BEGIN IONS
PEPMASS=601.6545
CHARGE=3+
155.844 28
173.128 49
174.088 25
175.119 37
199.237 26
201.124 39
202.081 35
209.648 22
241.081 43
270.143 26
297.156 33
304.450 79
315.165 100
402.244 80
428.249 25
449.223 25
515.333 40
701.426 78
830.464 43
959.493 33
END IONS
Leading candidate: NSLISSLEEEVSILNR
Reliability: 99%
Other candidates: none found
Mass error: -0.3 ppm
Share of listed intensity explained: 67%
Bonds covered: 8 of 15
Measured neutral mass: 1801.942 Da
Order taken from the database: N1-S2, S5-E9, V11-S12, L14-N15
Matched peaks: int(SL-CO) 173.128 | a2 174.088 | y1 175.119 | int(SL) 201.124 | b2 202.081 | b3-H2O 297.156 | b3 315.165 | y3 402.244 | b4 428.249 | y4 515.333 | y6 701.426 | y7 830.464

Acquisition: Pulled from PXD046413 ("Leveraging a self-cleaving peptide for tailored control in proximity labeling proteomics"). Organism(s): Homo sapiens. Proteolysis was carried out with trypsin. Recorded on Q Exactive HF. Processing: isotope clusters collapsed and converted to charge 1; other peaks left as measured.